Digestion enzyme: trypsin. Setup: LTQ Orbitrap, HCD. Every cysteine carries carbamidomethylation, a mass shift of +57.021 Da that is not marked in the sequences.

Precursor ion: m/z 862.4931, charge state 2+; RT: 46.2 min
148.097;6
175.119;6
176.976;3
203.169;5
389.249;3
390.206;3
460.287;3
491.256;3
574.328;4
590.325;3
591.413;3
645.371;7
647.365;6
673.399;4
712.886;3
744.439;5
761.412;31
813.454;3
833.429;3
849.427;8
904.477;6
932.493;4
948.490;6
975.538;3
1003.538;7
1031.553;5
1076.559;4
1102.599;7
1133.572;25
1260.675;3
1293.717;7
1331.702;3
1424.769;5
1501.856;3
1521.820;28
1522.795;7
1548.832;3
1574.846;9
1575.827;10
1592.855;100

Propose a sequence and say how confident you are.
[+32.0564]-VAPMK[+32.0564]GQVCVVTGASR 0.90

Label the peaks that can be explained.
ion	m/z
y1+	175.119
b2+	203.169
int(PMK[+32.0564])	389.249
y4+	390.206
int(APMK[+32.0564])	460.287
y5+	491.256
int(PMK[+32.0564]GQ)	574.328
y6+	590.325
b5+	591.413
y12++	647.365
int(PMK[+32.0564]GQV)	673.399
y13++	712.886
y14++	761.412
y8+	849.427
y9+	948.490
y10+	1076.559
y11+	1133.572
y12+	1293.717
y13+	1424.769
y14+	1521.820
y15-H2O+	1574.846
y15-NH3+	1575.827
y15+	1592.855

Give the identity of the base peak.
That peak, m/z 1592.855, is y15+: the last 15 residues (APMKGQVCVVTGASR), charge 1+.